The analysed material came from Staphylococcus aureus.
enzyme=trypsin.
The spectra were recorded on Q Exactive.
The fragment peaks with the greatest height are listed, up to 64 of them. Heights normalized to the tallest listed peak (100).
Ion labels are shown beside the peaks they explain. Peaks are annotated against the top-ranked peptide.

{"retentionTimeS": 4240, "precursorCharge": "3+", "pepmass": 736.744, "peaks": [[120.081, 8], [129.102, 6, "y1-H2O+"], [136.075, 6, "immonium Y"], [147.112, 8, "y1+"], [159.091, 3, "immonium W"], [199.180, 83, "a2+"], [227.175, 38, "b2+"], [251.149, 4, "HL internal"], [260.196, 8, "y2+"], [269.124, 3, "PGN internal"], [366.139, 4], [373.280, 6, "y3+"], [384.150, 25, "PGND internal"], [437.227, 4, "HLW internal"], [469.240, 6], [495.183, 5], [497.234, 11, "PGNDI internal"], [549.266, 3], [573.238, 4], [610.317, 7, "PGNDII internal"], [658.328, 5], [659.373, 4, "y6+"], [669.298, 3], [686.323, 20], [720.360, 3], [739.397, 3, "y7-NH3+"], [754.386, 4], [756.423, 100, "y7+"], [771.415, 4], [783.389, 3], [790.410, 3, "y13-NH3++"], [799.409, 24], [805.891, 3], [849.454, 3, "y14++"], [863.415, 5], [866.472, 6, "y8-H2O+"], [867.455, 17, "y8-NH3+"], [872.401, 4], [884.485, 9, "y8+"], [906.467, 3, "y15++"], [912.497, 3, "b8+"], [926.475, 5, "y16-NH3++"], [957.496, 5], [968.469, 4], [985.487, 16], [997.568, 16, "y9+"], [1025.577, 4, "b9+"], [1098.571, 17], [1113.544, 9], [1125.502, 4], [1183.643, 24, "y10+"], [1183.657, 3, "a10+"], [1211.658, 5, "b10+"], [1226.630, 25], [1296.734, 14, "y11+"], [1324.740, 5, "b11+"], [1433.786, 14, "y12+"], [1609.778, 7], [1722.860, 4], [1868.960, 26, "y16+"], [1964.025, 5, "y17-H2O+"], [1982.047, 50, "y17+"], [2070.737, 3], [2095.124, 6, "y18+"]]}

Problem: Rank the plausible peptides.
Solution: IILGNTYHLWLQPGNDIIK
Estimated probability: 99%
Alternative assignments: n/a

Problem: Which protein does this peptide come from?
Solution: Queuine tRNA-ribosyltransferase (tgt, P66904), residues 58 to 76.

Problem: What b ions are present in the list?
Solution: b2, b8, b9, b10 and b11.

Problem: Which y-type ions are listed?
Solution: y1, y2, y3, y6, y7, y8, y9, y10, y11, y12, y14, y15, y16, y17 and y18.